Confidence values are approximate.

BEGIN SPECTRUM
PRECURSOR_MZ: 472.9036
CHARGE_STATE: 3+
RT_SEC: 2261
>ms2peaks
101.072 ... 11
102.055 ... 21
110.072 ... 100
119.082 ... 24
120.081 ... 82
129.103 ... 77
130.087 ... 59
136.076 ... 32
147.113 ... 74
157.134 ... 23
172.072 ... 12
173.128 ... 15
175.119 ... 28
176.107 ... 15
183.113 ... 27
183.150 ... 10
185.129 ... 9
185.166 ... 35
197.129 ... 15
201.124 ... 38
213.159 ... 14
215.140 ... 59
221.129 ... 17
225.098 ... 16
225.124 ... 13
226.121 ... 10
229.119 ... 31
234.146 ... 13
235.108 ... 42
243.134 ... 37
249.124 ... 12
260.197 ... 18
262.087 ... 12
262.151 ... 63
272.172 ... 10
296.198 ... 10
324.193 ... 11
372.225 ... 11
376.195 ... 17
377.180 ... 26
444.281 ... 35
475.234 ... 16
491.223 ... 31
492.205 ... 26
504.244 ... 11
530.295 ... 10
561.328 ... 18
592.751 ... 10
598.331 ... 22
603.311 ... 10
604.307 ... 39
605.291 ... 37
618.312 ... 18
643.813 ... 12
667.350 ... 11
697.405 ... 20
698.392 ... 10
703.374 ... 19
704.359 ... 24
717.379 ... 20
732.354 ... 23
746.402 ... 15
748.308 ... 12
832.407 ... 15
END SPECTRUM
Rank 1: TC(cam)EFIVHSAPQK
Probability correct: 85%
Also possible: none close
Modified residues: carbamidomethylation on C2
Calculated monoisotopic mass: 1415.6867 Da
Backbone bonds with an ion: 5 of 11
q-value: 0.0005
Protein's organism: Homo sapiens
Explained peaks:
147.113	y1
372.225	y3
530.295	y5
667.350	y6
262.087	b2
129.103	y1-H2O
130.087	y1-NH3
101.072	Q immonium
102.055	E immonium
110.072	H immonium
120.081	F immonium

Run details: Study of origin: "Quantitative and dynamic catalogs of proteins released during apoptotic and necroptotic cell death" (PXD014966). Species sampled: Homo sapiens. The study maps proteins released by human myeloid cells undergoing TNF-induced apoptosis or necroptosis using label-free proteomics in time-course experiments. These runs are total proteomes of cells treated with vehicle, a caspase inhibitor, or TNF plus a SMAC mimetic for 1 to 7 hours. The proteins underwent trypsin digestion. Fragmented by HCD.